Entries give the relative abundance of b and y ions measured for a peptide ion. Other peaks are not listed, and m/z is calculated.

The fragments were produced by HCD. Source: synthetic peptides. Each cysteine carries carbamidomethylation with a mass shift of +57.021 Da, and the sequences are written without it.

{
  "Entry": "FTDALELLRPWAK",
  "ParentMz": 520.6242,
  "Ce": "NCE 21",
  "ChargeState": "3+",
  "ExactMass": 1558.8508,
  "ions": [[147.113, 0.01, "y1"], [218.150, 0.01, "y2"], [249.123, 0.19, "b2"], [329.195, 0.01, "y5++"], [364.150, 0.02, "b3"], [385.737, 0.01, "y6++"], [435.187, 0.01, "b4"], [442.279, 0.01, "y7++"], [501.282, 0.01, "y4"], [506.801, 0.03, "y8++"], [530.295, 0.01, "b9++"], [548.271, 0.01, "b5"], [563.343, 0.07, "y9++"], [598.861, 0.10, "y10++"], [656.375, 1.00, "y11++"], [657.383, 0.14, "y5"], [677.314, 0.01, "b6"], [706.898, 0.36, "y12++"], [770.467, 0.01, "y6"], [883.551, 0.01, "y7"], [1012.594, 0.01, "y8"], [1059.583, 0.01, "b9"]]
}

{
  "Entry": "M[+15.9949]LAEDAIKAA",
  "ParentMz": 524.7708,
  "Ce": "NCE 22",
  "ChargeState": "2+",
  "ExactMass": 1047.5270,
  "ions": [[161.092, 0.31, "y2"], [261.127, 0.65, "b2"], [289.187, 0.54, "y3"], [332.164, 0.39, "b3"], [394.711, 0.01, "y8++"], [402.271, 0.11, "y4"], [444.728, 0.15, "b8++"], [451.253, 0.01, "y9++"], [461.206, 0.14, "b4"], [473.308, 0.14, "y5"], [480.247, 0.91, "b9++"], [576.233, 0.11, "b5"], [588.335, 0.25, "y6"], [647.271, 0.19, "b6"], [717.378, 0.49, "y7"], [760.355, 0.51, "b7"], [788.415, 1.00, "y8"], [888.450, 0.17, "b8"], [901.499, 0.07, "y9"], [959.487, 0.02, "b9"]]
}

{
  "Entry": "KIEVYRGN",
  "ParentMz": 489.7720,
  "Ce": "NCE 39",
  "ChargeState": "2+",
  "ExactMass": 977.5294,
  "ions": [[133.061, 0.13, "y1"], [242.186, 0.08, "b2"], [509.247, 0.12, "y4"], [608.315, 0.27, "y5"], [737.358, 1.00, "y6"], [850.442, 0.52, "y7"]]
}

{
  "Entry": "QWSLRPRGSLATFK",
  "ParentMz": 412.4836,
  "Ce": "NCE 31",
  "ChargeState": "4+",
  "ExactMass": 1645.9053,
  "ions": [[147.113, 0.95, "y1"], [198.118, 0.04, "y3++"], [294.181, 0.42, "y2"], [378.224, 0.06, "y10+++"], [395.229, 0.39, "y3"], [415.919, 0.12, "y11+++"], [444.930, 1.00, "y12+++"], [466.266, 0.20, "y4"], [488.782, 0.17, "y9++"], [500.941, 0.16, "b13+++"], [506.956, 0.36, "y13+++"], [591.331, 0.06, "b10++"], [626.849, 0.04, "b11++"], [666.891, 0.03, "y12++"], [677.373, 0.05, "b12++"]]
}

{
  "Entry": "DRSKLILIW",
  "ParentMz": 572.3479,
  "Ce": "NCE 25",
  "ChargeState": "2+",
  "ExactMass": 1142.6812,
  "ions": [[205.097, 0.22, "y1"], [272.135, 0.01, "b2"], [318.181, 0.27, "y2"], [357.219, 0.04, "b6++"], [413.761, 0.38, "b7++"], [431.265, 0.02, "y3"], [470.303, 1.00, "b8++"], [487.262, 0.02, "b4"], [514.834, 0.15, "y8++"], [544.349, 0.01, "y4"], [600.346, 0.05, "b5"], [713.430, 0.24, "b6"], [826.515, 0.46, "b7"], [939.599, 0.17, "b8"]]
}

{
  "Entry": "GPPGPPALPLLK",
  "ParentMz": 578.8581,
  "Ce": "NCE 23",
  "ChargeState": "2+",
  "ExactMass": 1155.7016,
  "ions": [[147.113, 0.11, "y1"], [155.081, 0.79, "b2"], [252.134, 0.14, "b3"], [260.197, 0.03, "y2"], [309.156, 0.38, "b4"], [406.208, 0.07, "b5"], [424.784, 0.18, "y8++"], [470.334, 0.11, "y4"], [501.821, 0.51, "y10++"], [550.347, 0.20, "y11++"], [583.418, 0.02, "y5"], [687.382, 0.12, "b8"], [751.508, 0.06, "y7"], [848.560, 0.35, "y8"], [897.519, 0.04, "b10"], [905.582, 0.23, "y9"], [1002.635, 1.00, "y10"], [1010.603, 0.06, "b11"]]
}

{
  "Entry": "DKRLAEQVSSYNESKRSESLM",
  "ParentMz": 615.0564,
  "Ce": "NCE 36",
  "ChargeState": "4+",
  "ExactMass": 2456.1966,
  "ions": [[150.058, 1.00, "y1"], [200.619, 0.01, "b3++"], [244.129, 0.01, "b2"], [257.161, 0.01, "b4++"], [263.142, 0.14, "y2"], [292.679, 0.04, "b5++"], [314.179, 0.01, "b8+++"], [350.174, 0.01, "y3"], [357.201, 0.14, "b6++"], [400.230, 0.09, "b3"], [421.230, 0.40, "b7++"], [425.726, 0.01, "y7++"], [469.242, 0.05, "y8++"], [470.764, 0.14, "b8++"], [513.314, 0.04, "b4"], [514.280, 0.06, "b9++"], [533.763, 0.03, "y9++"], [557.796, 0.07, "b10++"], [584.352, 0.09, "b5"], [590.785, 0.05, "y10++"], [631.326, 0.02, "b16+++"], [639.328, 0.03, "b11++"], [660.336, 0.01, "b17+++"], [672.317, 0.09, "y11++"], [703.350, 0.02, "b18+++"], [713.394, 0.18, "b6"], [715.833, 0.13, "y12++"], [722.350, 0.08, "y6"], [732.361, 0.04, "b19+++"], [759.349, 0.40, "y13++"], [760.871, 0.04, "b13++"], [770.056, 0.01, "b20+++"], [804.387, 0.03, "b14++"], [808.883, 0.12, "y14++"], [841.453, 0.19, "b7"], [850.445, 0.04, "y7"], [872.912, 0.02, "y15++"], [937.477, 0.08, "y8"], [940.521, 0.04, "b8"], [1027.553, 0.01, "b9"], [1066.520, 0.04, "y9"], [1098.038, 0.01, "b19++"], [1114.585, 0.01, "b10"], [1180.563, 0.02, "y10"]]
}

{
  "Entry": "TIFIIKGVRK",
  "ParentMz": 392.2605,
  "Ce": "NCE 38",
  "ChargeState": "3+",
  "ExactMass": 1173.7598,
  "ions": [[147.113, 0.07, "y1"], [215.139, 0.11, "b2"], [230.156, 0.01, "y4++"], [294.203, 0.09, "y5++"], [303.214, 0.03, "y2"], [350.745, 0.08, "y6++"], [362.207, 0.02, "b3"], [402.282, 0.03, "y3"], [407.287, 0.04, "y7++"], [459.304, 1.00, "y4"], [480.821, 0.04, "y8++"], [537.363, 0.01, "y9++"], [587.399, 0.69, "y5"], [700.483, 0.67, "y6"], [813.567, 0.10, "y7"], [960.635, 0.02, "y8"]]
}

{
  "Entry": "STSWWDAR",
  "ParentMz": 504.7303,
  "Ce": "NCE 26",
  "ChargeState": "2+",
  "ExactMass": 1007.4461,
  "ions": [[175.119, 0.04, "y1"], [189.087, 0.30, "b2"], [246.156, 0.43, "y2"], [276.119, 0.03, "b3"], [361.183, 0.22, "y3"], [367.174, 0.07, "y5++"], [410.690, 0.04, "y6++"], [461.214, 0.02, "y7++"], [462.198, 0.01, "b4"], [547.262, 0.81, "y4"], [733.342, 0.45, "y5"], [820.374, 1.00, "y6"], [921.421, 0.01, "y7"]]
}

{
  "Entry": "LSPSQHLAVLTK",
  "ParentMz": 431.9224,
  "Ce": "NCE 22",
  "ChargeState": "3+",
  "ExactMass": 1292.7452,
  "ions": [[147.113, 0.01, "y1"], [201.123, 0.19, "b2"], [230.660, 0.01, "y4++"], [248.160, 0.01, "y2"], [322.721, 0.01, "y6++"], [325.666, 0.01, "b6++"], [361.245, 0.01, "y3"], [382.208, 0.01, "b7++"], [391.250, 0.01, "y7++"], [455.279, 0.01, "y8++"], [460.313, 0.01, "y4"], [498.795, 0.05, "y9++"], [523.803, 0.01, "b10++"], [531.350, 0.02, "y5"], [547.322, 1.00, "y10++"], [590.838, 0.18, "y11++"], [644.434, 0.01, "y6"], [650.326, 0.01, "b6"], [781.493, 0.01, "y7"], [909.552, 0.01, "y8"], [933.515, 0.01, "b9"], [996.584, 0.01, "y9"]]
}

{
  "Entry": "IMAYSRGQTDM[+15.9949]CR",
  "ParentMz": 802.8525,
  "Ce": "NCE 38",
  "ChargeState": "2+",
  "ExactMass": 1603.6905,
  "ions": [[175.119, 0.41, "y1"], [245.132, 0.42, "b2"], [316.169, 0.28, "b3"], [335.150, 0.08, "y2"], [482.185, 0.17, "y3"], [722.365, 0.20, "b6"], [1123.520, 1.00, "b10"]]
}

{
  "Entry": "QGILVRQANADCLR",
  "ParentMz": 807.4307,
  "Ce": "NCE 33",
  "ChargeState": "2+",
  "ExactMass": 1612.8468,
  "ions": [[175.119, 0.41, "y1"], [186.087, 0.15, "b2"], [299.171, 0.31, "b3"], [412.255, 0.08, "b4"], [448.234, 1.00, "y3"], [552.272, 0.06, "y9++"], [583.817, 0.06, "b11++"], [601.807, 0.07, "y10++"], [634.298, 0.06, "y5"], [658.349, 0.08, "y11++"], [667.425, 0.11, "b6"], [743.401, 0.09, "y13++"], [748.341, 0.07, "y6"], [819.378, 0.15, "y7"], [866.521, 0.06, "b8"], [947.436, 0.26, "y8"], [980.564, 0.06, "b9"], [1166.628, 0.85, "b11"], [1326.658, 0.07, "b12"], [1439.742, 0.12, "b13"]]
}

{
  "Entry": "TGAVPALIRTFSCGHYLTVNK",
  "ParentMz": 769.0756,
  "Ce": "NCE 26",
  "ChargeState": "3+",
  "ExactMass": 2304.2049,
  "ions": [[131.081, 0.01, "y2++"], [147.113, 0.03, "y1"], [159.076, 0.06, "b2"], [230.114, 0.40, "b3"], [261.156, 0.02, "y2"], [329.182, 0.12, "b4"], [426.235, 0.01, "b5"], [461.272, 0.02, "y4"], [574.356, 0.02, "y5"], [866.435, 0.02, "b16++"], [904.977, 0.02, "y15++"], [940.496, 0.04, "y16++"], [989.022, 1.00, "y17++"], [1038.557, 0.03, "y18++"], [1074.075, 0.02, "y19++"], [1102.586, 0.02, "y20++"], [1178.562, 0.01, "y10"]]
}

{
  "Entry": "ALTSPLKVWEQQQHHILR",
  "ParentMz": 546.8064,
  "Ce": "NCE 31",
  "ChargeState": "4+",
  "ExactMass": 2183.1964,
  "ions": [[175.119, 0.19, "y1"], [185.128, 0.39, "b2"], [269.677, 0.07, "y4++"], [286.176, 0.08, "b3"], [288.203, 0.09, "y2"], [338.206, 0.07, "y5++"], [373.208, 0.06, "b4"], [401.287, 0.10, "y3"], [402.235, 0.02, "y6++"], [530.294, 0.10, "y8++"], [534.627, 0.13, "y12+++"], [538.346, 0.19, "y4"], [572.322, 0.10, "y13+++"], [594.815, 0.17, "y9++"], [595.313, 0.09, "b15+++"], [604.672, 1.00, "y14+++"], [633.683, 0.45, "y15+++"], [667.366, 0.63, "y16+++"], [670.702, 0.13, "b17+++"], [675.405, 0.16, "y5"], [687.855, 0.48, "y10++"], [737.389, 0.50, "y11++"], [801.437, 0.40, "y12++"], [803.464, 0.08, "y6"], [857.979, 0.14, "y13++"], [906.505, 0.30, "y14++"], [931.522, 0.05, "y7"], [1059.581, 0.03, "y8"]]
}